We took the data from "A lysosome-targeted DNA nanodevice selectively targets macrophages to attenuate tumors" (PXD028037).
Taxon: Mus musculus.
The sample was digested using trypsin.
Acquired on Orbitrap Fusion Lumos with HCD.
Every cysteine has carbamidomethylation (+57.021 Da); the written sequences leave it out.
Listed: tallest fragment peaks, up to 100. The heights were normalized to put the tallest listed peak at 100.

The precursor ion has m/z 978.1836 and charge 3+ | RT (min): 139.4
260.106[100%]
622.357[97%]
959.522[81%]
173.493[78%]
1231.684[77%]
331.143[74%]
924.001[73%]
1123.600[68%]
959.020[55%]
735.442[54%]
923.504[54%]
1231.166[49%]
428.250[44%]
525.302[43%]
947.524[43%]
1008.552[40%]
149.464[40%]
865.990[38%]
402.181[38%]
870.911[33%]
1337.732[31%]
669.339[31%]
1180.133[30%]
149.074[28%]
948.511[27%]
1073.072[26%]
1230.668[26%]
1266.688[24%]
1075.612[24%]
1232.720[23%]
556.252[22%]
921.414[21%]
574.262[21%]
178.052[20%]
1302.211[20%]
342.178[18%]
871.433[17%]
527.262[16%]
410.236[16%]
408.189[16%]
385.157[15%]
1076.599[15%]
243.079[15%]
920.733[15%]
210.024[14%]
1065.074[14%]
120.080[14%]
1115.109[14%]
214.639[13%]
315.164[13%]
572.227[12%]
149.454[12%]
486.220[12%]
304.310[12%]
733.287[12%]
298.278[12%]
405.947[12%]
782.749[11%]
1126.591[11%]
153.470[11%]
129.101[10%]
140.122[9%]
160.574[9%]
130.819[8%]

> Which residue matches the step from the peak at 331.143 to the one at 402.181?
The two peaks differ by 71.038; this matches alanine (A), residue mass 71.037.

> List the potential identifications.
* MQAAATLTEVAN(deam)GIESLGVKPDLPPPPSK (confidence 98%)

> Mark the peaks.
{"260.106": "b2", "622.357": "y6", "959.522": "y19²⁺ isotope", "1231.684": "y12", "331.143": "b3", "924.001": "y18²⁺ isotope", "1123.600": "y22²⁺", "959.020": "y19²⁺", "735.442": "y7", "923.504": "y18²⁺", "1231.166": "y24²⁺ isotope", "428.250": "y4", "525.302": "y5", "947.524": "y9", "1008.552": "y20²⁺", "865.990": "y17²⁺", "402.181": "b4", "669.339": "b7-H2O", "1180.133": "y23²⁺", "1073.072": "y21²⁺", "1230.668": "y24²⁺", "1075.612": "y10", "556.252": "b6-H2O", "574.262": "b6", "342.178": "QAAA internal", "410.236": "y4-H2O", "385.157": "b4-NH3", "243.079": "b2-NH3", "315.164": "AAAT internal", "129.101": "y1-H2O"}

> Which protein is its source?
Host cell factor 1 (Hcfc1, Q61191), residues 1785 to 1813.

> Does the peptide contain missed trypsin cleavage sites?
No, none.

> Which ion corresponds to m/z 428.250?
At m/z 428.250 the ion is y4, which denotes the last 4 residues (PPSK), charge 1+.

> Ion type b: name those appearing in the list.
b2, b3, b4 and b6.